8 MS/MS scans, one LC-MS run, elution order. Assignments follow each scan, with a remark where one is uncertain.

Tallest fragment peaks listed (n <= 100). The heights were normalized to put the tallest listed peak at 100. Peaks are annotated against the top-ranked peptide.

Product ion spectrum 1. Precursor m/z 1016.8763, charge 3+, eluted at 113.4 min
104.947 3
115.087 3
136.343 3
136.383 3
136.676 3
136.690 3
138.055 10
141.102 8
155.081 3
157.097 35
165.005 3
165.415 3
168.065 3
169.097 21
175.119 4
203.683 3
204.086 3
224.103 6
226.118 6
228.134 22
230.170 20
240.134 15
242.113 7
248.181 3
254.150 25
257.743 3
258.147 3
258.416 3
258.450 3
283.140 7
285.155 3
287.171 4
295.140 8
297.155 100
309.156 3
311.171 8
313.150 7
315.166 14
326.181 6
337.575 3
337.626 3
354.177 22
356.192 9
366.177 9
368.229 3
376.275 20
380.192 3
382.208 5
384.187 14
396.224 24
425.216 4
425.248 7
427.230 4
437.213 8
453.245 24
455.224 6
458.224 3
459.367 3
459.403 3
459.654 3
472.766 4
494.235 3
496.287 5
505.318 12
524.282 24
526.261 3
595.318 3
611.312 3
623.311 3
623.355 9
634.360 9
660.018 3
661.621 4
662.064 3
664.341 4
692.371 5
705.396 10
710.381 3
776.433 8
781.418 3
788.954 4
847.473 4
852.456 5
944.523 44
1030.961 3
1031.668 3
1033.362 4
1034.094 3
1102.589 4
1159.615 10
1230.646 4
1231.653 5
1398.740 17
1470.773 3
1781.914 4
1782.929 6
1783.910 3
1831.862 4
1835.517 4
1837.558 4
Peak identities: 376.275 = y_1+, 505.318 = y_2+, 634.360 = y_3+, 705.396 = y_4+, 776.433 = y_5+, 847.473 = y_6+, 944.523 = y_7+, 472.766 = y_7++, 1102.589 = y_9+, 1159.615 = y_10+, 1230.646 = y_11+, 1398.740 = y_13+, 1781.914 = y_18+, 230.170 = tag ion, 1231.653 = y_11+ 13C, 1782.929 = y_18+ 13C
Match: (+229.16)-SVPAGGAVAVSAAPGSAAPAAGSAPAAAEEK(+229.16), fairly high, 90%
Precursor mass error: -7.3 ppm
Observed mass: 3047.607 Da
Termini: one end was not made by the enzyme
Residues the ladder does not order: S1-A13, P14-A18, P19-A20, S23-A24

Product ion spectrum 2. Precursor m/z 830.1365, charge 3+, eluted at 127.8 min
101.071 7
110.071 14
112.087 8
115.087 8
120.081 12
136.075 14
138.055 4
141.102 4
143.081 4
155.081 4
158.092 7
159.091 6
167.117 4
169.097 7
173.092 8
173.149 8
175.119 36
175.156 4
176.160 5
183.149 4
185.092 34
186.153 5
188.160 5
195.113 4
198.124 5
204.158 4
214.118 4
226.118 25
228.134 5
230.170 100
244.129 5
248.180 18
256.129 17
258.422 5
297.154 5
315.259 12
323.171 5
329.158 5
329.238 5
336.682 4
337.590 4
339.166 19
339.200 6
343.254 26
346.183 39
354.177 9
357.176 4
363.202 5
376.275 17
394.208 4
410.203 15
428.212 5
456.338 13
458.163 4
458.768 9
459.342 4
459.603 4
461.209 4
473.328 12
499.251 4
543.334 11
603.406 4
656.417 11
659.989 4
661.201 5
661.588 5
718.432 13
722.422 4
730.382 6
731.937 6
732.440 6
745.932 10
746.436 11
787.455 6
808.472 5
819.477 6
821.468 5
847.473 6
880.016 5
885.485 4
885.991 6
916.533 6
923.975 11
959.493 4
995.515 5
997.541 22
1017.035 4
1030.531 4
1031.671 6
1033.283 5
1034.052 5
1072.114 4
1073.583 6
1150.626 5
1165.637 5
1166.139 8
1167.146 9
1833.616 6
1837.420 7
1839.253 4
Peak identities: 175.119 = y_1+, 346.183 = y_3+, 461.209 = y_4+, 730.382 = y_7+, 997.541 = y_10+, 885.485 = y_15++, 343.254 = b_1+, 456.338 = b_2+, 603.406 = b_3+, 718.432 = b_4+, 847.473 = b_5+, 745.932 = b_9++, 158.092 = y_1-NH3+, 329.158 = y_3-NH3+, 821.468 = b_11-NH3++, 315.259 = a_1+, 819.477 = a_5+, 339.200 = PAVA internal, 428.212 = VVDN internal, 101.071 = Imm-Q, 112.087 = Imm-R-NH3, 120.081 = Imm-F, 230.170 = tag ion, 746.436 = b_9++ 13C, 885.991 = y_15++ 13C
Match: (+229.16)-LLFDETQGK(+229.16)PAVAVVDNGR picked at isotope +1, high, 98%
Observed mass: 2487.388 Da (M+1 peak)
Residues the ladder does not order: T6-K9, P10-V12, A13-V15, N17-G18

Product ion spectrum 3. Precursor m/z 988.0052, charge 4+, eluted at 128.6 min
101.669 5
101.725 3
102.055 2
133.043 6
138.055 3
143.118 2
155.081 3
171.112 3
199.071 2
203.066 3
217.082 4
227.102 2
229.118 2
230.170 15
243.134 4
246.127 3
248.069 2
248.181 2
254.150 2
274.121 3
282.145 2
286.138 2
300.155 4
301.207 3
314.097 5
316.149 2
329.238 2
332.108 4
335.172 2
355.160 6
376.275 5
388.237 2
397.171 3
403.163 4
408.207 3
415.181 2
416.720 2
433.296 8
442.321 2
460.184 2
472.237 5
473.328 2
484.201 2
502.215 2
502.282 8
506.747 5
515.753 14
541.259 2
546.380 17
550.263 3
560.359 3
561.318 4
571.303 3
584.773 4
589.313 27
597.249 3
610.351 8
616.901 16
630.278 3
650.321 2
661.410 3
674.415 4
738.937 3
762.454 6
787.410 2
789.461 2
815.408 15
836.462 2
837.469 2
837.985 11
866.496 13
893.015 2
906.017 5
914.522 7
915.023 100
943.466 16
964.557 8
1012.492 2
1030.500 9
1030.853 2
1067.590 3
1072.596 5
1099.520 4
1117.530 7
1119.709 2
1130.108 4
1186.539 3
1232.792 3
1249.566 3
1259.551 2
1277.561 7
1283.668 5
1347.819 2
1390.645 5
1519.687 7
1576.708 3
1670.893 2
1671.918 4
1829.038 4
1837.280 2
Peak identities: 376.275 = y_1+, 433.296 = y_2+, 546.380 = y_3+, 661.410 = y_4+, 762.454 = y_5+, 1119.709 = y_6+, 560.359 = y_6++, 1232.792 = y_7+, 616.901 = y_7++, 1347.819 = y_8+, 674.415 = y_8++, 738.937 = y_9++, 789.461 = y_10++, 837.985 = y_11++, 866.496 = y_12++, 1829.038 = y_13+, 915.023 = y_13++, 610.351 = y_13+++, 964.557 = y_14++, 1072.596 = y_16++, 1130.108 = y_17++, 301.207 = b_1+, 388.237 = b_2+, 502.282 = b_3+, 589.313 = b_4+, 815.408 = b_6+, 943.466 = b_7+, 1030.500 = b_8+, 1117.530 = b_9+, 1277.561 = b_10+, 1390.645 = b_11+, 1519.687 = b_12+, 1576.708 = b_13+, 906.017 = y_13-H2O++, 571.303 = b_4-H2O+, 1012.492 = b_8-H2O+, 1099.520 = b_9-H2O+, 1259.551 = b_10-H2O+, 561.318 = a_4+, 787.410 = a_6+, 1249.566 = a_10+, 143.118 = GL-CO internal, 155.081 = PG internal, 171.112 = GL internal, 199.071 = SE-H2O internal, 203.066 = DS internal, 217.082 = SE internal, 227.102 = PE internal, 229.118 = LD internal, 243.134 = LE internal, 246.127 = C(+57.02)L-CO internal, 248.069 = SC(+57.02) internal, 254.150 = VPG internal, 274.121 = C(+57.02)L internal, 282.145 = LEG-H2O internal, 286.138 = GLD internal, 300.155 = LEG internal, 314.097 = DSE-H2O internal, 316.149 = LDS internal, 332.108 = DSE internal, 355.160 = PEQ internal, 403.163 = C(+57.02)LE internal, 415.181 = EGLD internal, 460.184 = C(+57.02)LEG internal, 597.249 = PGPTED internal, 102.055 = Imm-E, 133.043 = Imm-C(cam), 230.170 = tag ion
Match: (+229.16)-ASNSPEQSSC(+57.02)LEGLDSEVPGPTEDLK(+229.16)TDLGK(+229.16) picked at isotope +1, high, 99%
Observed mass: 3947.992 Da (M+1 peak)
Residues the ladder does not order: P5-E6, S16-E17

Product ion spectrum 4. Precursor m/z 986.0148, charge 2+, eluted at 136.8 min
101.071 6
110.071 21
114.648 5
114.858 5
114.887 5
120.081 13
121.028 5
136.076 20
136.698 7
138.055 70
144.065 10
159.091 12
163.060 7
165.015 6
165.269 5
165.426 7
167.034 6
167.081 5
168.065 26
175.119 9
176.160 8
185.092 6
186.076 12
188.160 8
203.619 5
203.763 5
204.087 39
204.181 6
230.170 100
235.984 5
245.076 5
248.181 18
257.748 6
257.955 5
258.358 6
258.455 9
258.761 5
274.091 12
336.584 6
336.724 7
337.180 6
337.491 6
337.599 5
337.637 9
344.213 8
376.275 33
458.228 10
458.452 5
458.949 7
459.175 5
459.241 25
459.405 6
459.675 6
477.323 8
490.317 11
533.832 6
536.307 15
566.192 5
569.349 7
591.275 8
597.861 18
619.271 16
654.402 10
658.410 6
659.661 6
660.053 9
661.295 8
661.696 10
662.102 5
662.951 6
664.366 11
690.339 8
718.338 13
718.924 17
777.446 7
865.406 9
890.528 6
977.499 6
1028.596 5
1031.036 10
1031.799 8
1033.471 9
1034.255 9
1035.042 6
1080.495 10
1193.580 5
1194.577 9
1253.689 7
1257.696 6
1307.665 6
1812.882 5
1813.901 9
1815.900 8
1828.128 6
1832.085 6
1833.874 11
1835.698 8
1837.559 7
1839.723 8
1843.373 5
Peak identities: 376.275 = y_1+, 536.307 = y_2+, 664.366 = y_3+, 777.446 = y_4+, 890.528 = y_5+, 344.213 = b_1+, 459.241 = b_2+, 619.271 = b_3+, 718.338 = b_4+, 865.406 = b_5+, 1080.495 = b_7+, 1193.580 = b_8+, 591.275 = a_3+, 690.339 = a_4+, 101.071 = Imm-Q, 120.081 = Imm-F, 230.170 = tag ion, 1194.577 = b_8+ 13C
Match: (+229.16)-NDC(+57.02)VFSQLLQC(+57.02)K(+229.16) picked at isotope +1, high, 99%
Observed mass: 1970.015 Da (M+1 peak)
Residues the ladder does not order: S6-Q7

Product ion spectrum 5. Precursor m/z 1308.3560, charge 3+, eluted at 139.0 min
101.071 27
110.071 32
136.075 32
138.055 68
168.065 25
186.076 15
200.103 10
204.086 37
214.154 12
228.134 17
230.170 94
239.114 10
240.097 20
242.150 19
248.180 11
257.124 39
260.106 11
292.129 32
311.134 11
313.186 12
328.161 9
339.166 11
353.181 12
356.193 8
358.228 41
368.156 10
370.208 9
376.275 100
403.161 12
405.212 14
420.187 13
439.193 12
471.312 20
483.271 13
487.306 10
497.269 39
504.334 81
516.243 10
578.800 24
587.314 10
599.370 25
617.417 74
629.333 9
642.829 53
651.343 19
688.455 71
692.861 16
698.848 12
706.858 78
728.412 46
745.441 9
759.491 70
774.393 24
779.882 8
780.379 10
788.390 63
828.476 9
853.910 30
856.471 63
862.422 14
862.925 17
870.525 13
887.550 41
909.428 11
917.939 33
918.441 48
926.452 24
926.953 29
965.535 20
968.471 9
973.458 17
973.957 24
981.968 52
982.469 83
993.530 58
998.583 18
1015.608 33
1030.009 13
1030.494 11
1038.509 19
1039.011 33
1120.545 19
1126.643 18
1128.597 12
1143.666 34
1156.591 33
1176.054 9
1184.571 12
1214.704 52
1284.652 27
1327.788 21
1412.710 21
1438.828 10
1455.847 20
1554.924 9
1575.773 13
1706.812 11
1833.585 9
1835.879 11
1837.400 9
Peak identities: 376.275 = y_1+, 504.334 = y_2+, 617.417 = y_3+, 688.455 = y_4+, 759.491 = y_5+, 887.550 = y_6+, 1015.608 = y_7+, 1143.666 = y_8+, 1214.704 = y_9+, 1327.788 = y_10+, 1455.847 = y_11+, 1554.924 = y_12+, 358.228 = b_1+, 471.312 = b_2+, 599.370 = b_3+, 728.412 = b_4+, 856.471 = b_5+, 993.530 = b_6+, 497.269 = b_6++, 1156.591 = b_7+, 578.800 = b_7++, 1284.652 = b_8+, 642.829 = b_8++, 1412.710 = b_9+, 706.858 = b_9++, 1575.773 = b_10+, 788.390 = b_10++, 1706.812 = b_11+, 853.910 = b_11++, 917.939 = b_12++, 981.968 = b_13++, 1038.509 = b_14++, 487.306 = y_2-NH3+, 870.525 = y_6-NH3+, 998.583 = y_7-NH3+, 1126.643 = y_8-NH3+, 1438.828 = y_11-NH3+, 779.882 = b_10-NH3++, 909.428 = b_12-NH3++, 973.458 = b_13-NH3++, 828.476 = a_5+, 965.535 = a_6+, 1128.597 = a_7+, 200.103 = AQ internal, 214.154 = LQ-CO internal, 228.134 = QV internal, 242.150 = LQ internal, 257.124 = QQ internal, 260.106 = MQ internal, 292.129 = YQ internal, 313.186 = QLA internal, 328.161 = AQQ internal, 356.193 = QVQ internal, 370.208 = QQL internal, 405.212 = QLY internal, 420.187 = YQQ internal, 101.071 = Imm-Q, 110.071 = Imm-H, 136.075 = Imm-Y, 230.170 = tag ion, 780.379 = b_10-NH3++ 13C, 918.441 = b_12++ 13C, 973.957 = b_13-NH3++ 13C, 982.469 = b_13++ 13C, 1039.011 = b_14++ 13C
Match: (+229.16)-QLQEQHYQQYMQQLYQVQLAQQQAALQK(+229.16) picked at isotope +2, high, 98%
Observed mass: 3922.046 Da (M+2 peak)
Residues the ladder does not order: Y15-Q16

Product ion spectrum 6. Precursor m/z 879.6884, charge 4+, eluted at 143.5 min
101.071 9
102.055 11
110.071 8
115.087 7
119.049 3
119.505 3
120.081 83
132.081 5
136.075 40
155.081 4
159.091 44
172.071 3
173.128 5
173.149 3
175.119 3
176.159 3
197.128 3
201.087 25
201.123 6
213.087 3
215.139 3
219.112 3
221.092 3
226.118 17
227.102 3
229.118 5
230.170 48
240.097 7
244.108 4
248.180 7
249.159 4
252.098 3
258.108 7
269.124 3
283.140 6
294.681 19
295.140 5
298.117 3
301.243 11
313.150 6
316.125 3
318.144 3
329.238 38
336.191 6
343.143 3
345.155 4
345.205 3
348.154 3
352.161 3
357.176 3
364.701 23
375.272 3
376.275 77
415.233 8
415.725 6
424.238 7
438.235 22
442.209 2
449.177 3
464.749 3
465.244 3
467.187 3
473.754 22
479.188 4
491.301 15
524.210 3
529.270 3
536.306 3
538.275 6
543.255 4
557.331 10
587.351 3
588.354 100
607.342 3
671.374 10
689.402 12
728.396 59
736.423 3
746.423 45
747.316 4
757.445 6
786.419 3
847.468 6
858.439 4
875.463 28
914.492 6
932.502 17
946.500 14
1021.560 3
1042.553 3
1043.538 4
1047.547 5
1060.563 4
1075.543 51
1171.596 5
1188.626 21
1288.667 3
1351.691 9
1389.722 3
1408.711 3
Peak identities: 376.275 = y_1+, 491.301 = y_2+, 588.354 = y_3+, 294.681 = y_3++, 689.402 = y_4+, 345.205 = y_4++, 746.423 = y_5+, 932.502 = y_6+, 1060.563 = y_7+, 1288.667 = y_9+, 1389.722 = y_10+, 329.238 = b_1+, 557.331 = b_3+, 671.374 = b_4+, 728.396 = b_5+, 875.463 = b_6+, 946.500 = b_7+, 1075.543 = b_8+, 1188.626 = b_9+, 1351.691 = b_10+, 1408.711 = b_11+, 914.492 = y_6-H2O+, 1042.553 = y_7-H2O+, 1043.538 = y_7-NH3+, 858.439 = b_6-NH3+, 1171.596 = b_9-NH3+, 301.243 = a_1+, 847.468 = a_6+, 1047.547 = a_8+, 155.081 = GP internal, 172.071 = NG internal, 173.128 = TV-CO internal, 201.087 = AE internal, 201.123 = TV internal, 213.087 = PD internal, 219.112 = FA internal, 221.092 = YG internal, 226.118 = PQ internal, 229.118 = VE internal, 240.097 = EQ-H2O internal, 244.108 = WG internal, 258.108 = EQ internal, 269.124 = NGP internal, 283.140 = GPQ internal, 295.140 = PQS-H2O internal, 313.150 = PQS internal, 316.125 = GSNG internal, 343.143 = PMN internal, 345.155 = WGT internal, 348.154 = FAE internal, 357.176 = VEQ internal, 442.209 = WGTP internal, 543.255 = VEQW internal, 101.071 = Imm-Q, 102.055 = Imm-E, 120.081 = Imm-F, 136.075 = Imm-Y, 159.091 = Imm-W, 230.170 = tag ion
Match: (+229.16)-VPMNGFAELYGSNGPQSFTVEQWGTPDK(+229.16) picked at isotope +1, medium, 80%; or (+229.16)-VPMNGFAELYGSN(+0.98)GPQSFTVEQWGTPDK(+229.16), very low, 15%
The extra dalton could be deamidation or an isotope peak.
Observed mass: 3514.724 Da (M+1 peak)

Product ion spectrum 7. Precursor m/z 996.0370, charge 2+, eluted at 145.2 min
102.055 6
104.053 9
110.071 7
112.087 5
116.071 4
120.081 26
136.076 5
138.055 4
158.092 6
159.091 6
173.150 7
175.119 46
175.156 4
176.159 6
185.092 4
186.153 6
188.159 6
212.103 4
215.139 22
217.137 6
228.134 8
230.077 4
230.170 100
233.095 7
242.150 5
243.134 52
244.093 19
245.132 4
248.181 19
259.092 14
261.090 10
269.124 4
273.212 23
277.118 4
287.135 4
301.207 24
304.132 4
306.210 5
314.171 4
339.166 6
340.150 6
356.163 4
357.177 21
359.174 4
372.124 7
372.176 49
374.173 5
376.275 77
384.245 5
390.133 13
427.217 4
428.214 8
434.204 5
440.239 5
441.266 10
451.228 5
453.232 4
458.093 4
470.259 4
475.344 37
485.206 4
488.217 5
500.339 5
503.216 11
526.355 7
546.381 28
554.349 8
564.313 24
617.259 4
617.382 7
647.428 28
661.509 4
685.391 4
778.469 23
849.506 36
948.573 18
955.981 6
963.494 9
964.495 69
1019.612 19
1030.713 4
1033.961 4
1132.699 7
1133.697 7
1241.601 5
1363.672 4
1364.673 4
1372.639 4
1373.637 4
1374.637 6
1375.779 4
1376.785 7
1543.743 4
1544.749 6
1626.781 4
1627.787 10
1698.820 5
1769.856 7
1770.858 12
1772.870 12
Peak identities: 376.275 = y_1+, 475.344 = y_2+, 546.381 = y_3+, 647.428 = y_4+, 778.469 = y_5+, 849.506 = y_6+, 948.573 = y_7+, 1019.612 = y_8+, 1132.699 = y_9+, 1375.779 = y_11+, 243.134 = b_2+, 372.176 = b_3+, 503.216 = b_4+, 485.206 = b_4-H2O+, 215.139 = a_2+, 242.150 = AVA internal, 304.132 = AMT internal, 314.171 = ELA internal, 339.166 = INE-H2O internal, 356.163 = EMI-H2O internal, 357.177 = INE internal, 359.174 = MIN internal, 372.124 = EEM-H2O internal, 374.173 = EMI internal, 390.133 = EEM internal, 428.214 = NELA internal, 470.259 = INEL internal, 488.217 = EMIN internal, 102.055 = Imm-E, 104.053 = Imm-M, 230.170 = tag ion, 1133.697 = y_9+ 13C, 1376.785 = y_11+ 13C
Match: LEEMINELAVAMTAVK(+229.16), high, 99%
Precursor mass error: -4.4 ppm
Observed mass: 1990.059 Da
Residues the ladder does not order: L1-E2, N6-E7

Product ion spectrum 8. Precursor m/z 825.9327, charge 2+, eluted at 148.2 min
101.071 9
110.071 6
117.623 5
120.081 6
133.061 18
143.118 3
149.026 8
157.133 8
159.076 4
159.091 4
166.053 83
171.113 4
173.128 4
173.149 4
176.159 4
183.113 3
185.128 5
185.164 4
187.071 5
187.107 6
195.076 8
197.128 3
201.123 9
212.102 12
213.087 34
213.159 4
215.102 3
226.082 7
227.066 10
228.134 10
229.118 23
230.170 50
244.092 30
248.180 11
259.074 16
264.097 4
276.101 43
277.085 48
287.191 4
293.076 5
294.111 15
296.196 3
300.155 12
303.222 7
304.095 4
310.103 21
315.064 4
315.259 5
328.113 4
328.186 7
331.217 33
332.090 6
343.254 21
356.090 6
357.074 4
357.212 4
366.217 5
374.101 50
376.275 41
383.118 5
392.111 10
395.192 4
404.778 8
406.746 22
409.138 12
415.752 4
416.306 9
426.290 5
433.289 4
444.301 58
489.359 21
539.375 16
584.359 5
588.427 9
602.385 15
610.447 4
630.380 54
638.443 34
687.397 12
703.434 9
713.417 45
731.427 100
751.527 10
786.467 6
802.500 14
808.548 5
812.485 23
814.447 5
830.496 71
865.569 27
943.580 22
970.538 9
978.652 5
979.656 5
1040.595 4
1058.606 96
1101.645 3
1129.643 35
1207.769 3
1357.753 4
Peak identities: 166.053 = y_1+, 294.111 = y_2+, 409.138 = y_3+, 331.217 = b_1+, 444.301 = b_2+, 630.380 = b_3+, 731.427 = b_4+, 830.496 = b_5+, 943.580 = b_6+, 1058.606 = b_7+, 1129.643 = b_8+, 1357.753 = b_10+, 276.101 = y_2-H2O+, 277.085 = y_2-NH3+, 392.111 = y_3-NH3+, 426.290 = b_2-H2O+, 713.417 = b_4-H2O+, 812.485 = b_5-H2O+, 1040.595 = b_7-H2O+, 303.222 = a_1+, 416.306 = a_2+, 602.385 = a_3+, 703.434 = a_4+, 802.500 = a_5+, 1101.645 = a_8+, 157.133 = AI-CO internal, 159.076 = DA-CO internal, 173.128 = TV-CO internal, 183.113 = TV-H2O internal, 185.128 = AI internal, 185.164 = VL-CO internal, 187.071 = DA internal, 201.123 = TV internal, 213.159 = VL internal, 229.118 = LD internal, 244.092 = DQ internal, 300.155 = LDA internal, 328.186 = VLD internal, 101.071 = Imm-Q, 159.091 = Imm-W, 230.170 = tag ion
Match: (+229.16)-TLWTVLDAIDQM(+15.99), high, 99%
Precursor mass error: -1.8 ppm
Observed mass: 1649.851 Da
Termini: one end was not made by the enzyme
Residues the ladder does not order: none

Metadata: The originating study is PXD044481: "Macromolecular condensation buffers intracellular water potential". This one is from Mus musculus. Lysis in urea, Lys-C/trypsin digestion, TMT10plex labelling, pooled, basic pH reverse-phase fractionation into 18 fractions, nanoLC-MS/MS on Q Exactive Plus, data-dependent acquisition. Experimental condition: material: primary lung fibroblasts; tmt channels: control, hypoosmotic, hyperosmotic, low temperature, high temperature (duplicates) mixed in one run. Protease used: trypsin. Ion dissociation was performed by HCD.